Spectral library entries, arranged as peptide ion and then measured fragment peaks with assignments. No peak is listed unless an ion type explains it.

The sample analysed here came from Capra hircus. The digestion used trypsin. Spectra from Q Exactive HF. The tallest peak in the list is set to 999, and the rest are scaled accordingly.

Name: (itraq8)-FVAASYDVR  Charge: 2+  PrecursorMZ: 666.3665
112.087 : 41 "imm. R-NH3", 136.076 : 114 "imm. Y", 158.093 : 85 "y1-NH3", 175.119 : 342 "y1", 251.103 : 44 "int(SY)"
257.161 : 96 "y2-NH3", 274.188 : 999 "y2", 305.210 : 93 "cleaved tag", 366.130 : 62 "int(SYD)", 389.214 : 46 "y3"
424.281 : 103 "a1", 437.169 : 57 "int(ASYD)", 452.278 : 228 "b1", 523.355 : 41 "a2", 551.347 : 87 "b2"
622.383 : 91 "b3", 639.299 : 37 "y5", 693.424 : 60 "b4", 710.345 : 72 "y6", 781.383 : 110 "y7"
880.451 : 133 "y8", 1058.545 : 57 "b7"
Est. probability: 0.99